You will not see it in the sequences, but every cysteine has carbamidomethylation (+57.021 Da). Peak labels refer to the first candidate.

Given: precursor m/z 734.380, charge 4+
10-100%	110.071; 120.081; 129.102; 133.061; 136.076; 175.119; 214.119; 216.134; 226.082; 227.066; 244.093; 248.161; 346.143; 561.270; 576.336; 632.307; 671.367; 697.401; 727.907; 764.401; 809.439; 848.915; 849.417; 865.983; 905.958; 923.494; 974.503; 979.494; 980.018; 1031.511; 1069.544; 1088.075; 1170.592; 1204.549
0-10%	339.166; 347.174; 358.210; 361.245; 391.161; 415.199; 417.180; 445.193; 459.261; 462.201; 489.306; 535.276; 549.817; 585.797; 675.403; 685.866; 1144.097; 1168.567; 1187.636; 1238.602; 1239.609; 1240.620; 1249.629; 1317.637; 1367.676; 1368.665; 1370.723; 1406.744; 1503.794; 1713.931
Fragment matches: 248.161: y2, 361.245: y3, 489.306: y4, 576.336: y5, 675.403: y6, 671.367: y12^2, 727.907: y13^2, 809.439: y14^2, 865.983: y15^2, 923.494: y16^2, 1088.075: y19^2, 216.134: b2, 347.174: b3, 462.201: b4, 561.270: b5, 632.307: b6, 1204.549: b11, 1317.637: b12, 129.102: y1-H2O, 1713.931: y15-NH3, 415.199: b8-H2O^2, 346.143: int(MDV), 417.180: int(MDVA), 445.193: int(SELD), 110.071: imm. H, 136.076: imm. Y
Top candidate: SKMDVAQSELDIYLSRHNTAVSQLTK (prob. 0.99)
Molecular formula: C125H208N36O43S; Source protein: Structural maintenance of chromosomes protein 4 (SMC4, Q9NTJ3); Residues: 497-522; Protein's organism: Homo sapiens; Measured neutral mass: 2933.491 Da; Order taken from the database: S1-K2, S8-L10, S15-A20, T25-K26

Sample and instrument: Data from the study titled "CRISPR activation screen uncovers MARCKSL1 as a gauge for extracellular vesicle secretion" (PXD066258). The origin of the sample is Homo sapiens. Digestion was done with trypsin. Fragmentation method: HCD.